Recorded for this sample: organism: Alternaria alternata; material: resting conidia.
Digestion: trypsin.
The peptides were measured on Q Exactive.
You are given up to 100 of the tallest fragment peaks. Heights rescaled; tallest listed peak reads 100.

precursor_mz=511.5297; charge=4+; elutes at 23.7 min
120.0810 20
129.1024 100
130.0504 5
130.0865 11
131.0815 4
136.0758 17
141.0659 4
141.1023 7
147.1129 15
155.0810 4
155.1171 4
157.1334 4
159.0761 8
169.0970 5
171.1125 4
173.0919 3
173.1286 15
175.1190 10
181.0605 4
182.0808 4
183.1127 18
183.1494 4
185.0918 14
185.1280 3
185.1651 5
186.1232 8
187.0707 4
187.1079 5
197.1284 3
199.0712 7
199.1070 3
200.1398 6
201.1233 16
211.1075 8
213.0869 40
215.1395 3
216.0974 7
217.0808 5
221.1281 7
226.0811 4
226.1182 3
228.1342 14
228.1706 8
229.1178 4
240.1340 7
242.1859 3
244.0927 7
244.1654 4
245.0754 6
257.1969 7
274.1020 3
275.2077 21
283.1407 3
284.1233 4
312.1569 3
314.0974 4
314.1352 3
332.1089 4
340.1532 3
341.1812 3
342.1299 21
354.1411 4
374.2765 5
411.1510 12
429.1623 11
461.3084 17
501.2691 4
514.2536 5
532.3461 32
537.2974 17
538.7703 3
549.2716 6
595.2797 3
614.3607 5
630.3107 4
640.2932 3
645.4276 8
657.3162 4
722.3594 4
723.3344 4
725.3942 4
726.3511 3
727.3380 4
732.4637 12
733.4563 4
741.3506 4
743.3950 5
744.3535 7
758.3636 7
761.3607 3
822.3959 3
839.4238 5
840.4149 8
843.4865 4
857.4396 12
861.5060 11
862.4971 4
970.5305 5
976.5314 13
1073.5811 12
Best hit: LNEDGKTVIPDESIASVKK
How sure: 0.99
Other possibilities: -
Modified residues: none
Molecular formula: C88H151N23O32
Calculated mass: 2042.0895 Da
Mass error: +0.1 ppm
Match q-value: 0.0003
Protein: Isocitrate dehydrogenase [NAD] subunit 2, mitochondrial (AA0117_g10202, A0A177DJJ9)
Order taken from the database: L1-N2, E3-K6
Peaks accounted for: 129.1024 [y1-H2O], 130.0865 [y1-NH3], 147.1129 [y1], 200.1398 [a2], 211.1075 [b2-NH3], 228.1342 [b2], 257.1969 [y2-H2O], 275.2077 [y2], 314.0974 [int. DES-H2O], 332.1089 [int. DES], 340.1532 [b3-NH3], 342.1299 [int. PDE], 374.2765 [y3], 429.1623 [int. PDES], 461.3084 [y4], 532.3461 [y5], 537.2974 [y10++], 640.2932 [b6-NH3], 645.4276 [y6], 657.3162 [b6], 732.4637 [y7], 741.3506 [b7-NH3], 758.3636 [b7], 839.4238 [b8-H2O], 840.4149 [b8-NH3], 843.4865 [y8-H2O], 857.4396 [b8], 861.5060 [y8], 970.5305 [b9], 976.5314 [y9], 1073.5811 [y10]